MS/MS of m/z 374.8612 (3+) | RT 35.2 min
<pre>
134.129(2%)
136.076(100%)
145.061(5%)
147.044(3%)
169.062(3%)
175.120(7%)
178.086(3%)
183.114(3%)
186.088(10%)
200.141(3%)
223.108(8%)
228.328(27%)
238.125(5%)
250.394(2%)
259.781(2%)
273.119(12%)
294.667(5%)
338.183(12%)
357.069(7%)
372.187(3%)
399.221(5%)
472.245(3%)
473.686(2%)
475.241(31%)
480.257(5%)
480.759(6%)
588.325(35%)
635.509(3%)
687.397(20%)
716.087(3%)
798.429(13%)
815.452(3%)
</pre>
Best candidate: YSGQVLHYR 0.99
Precursor mass error: -0.0 ppm
Explained intensity: 79%
From protein: Transferrin binding protein-like solute binding protein (NCTC10529_01231, A0AAX2J3T2)
Position in protein: 203-211
Observed mass: 1121.562 Da
Stretches of unproven order: S2-G3
Fragment ions:
| m/z | ion |
|---|---|
| 136.076 | immonium Y |
| 145.061 | internal-SG |
| 175.120 | y1 |
| 186.088 | internal-GQ |
| 223.108 | a2 |
| 238.125 | y3++ |
| 273.119 | internal-SGQ |
| 294.667 | y4++ |
| 338.183 | y2 |
| 372.187 | internal-SGQV |
| 475.241 | y3 |
| 480.257 | y8++ |
| 480.759 | y8++ iso1 |
| 588.325 | y4 |
| 687.397 | y5 |
| 798.429 | y6-NH3 |
| 815.452 | y6 |

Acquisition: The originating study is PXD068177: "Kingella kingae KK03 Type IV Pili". Species of origin: Kingella kingae PYKK081. Pili sheared from plate-grown bacteria, ultracentrifuged and ammonium sulfate precipitated; PreOmics iST in-solution LysC/trypsin digestion; nano UPLC on Orbitrap Exploris 480, data-dependent acquisition; MaxQuant search. Recorded for this sample: strain: KK03; genotype: wild type; material: purified type IV pili; medium: chocolate agar. Enzyme used for proteolysis: trypsin. The experiment used Orbitrap Exploris 480 as its mass spectrometer.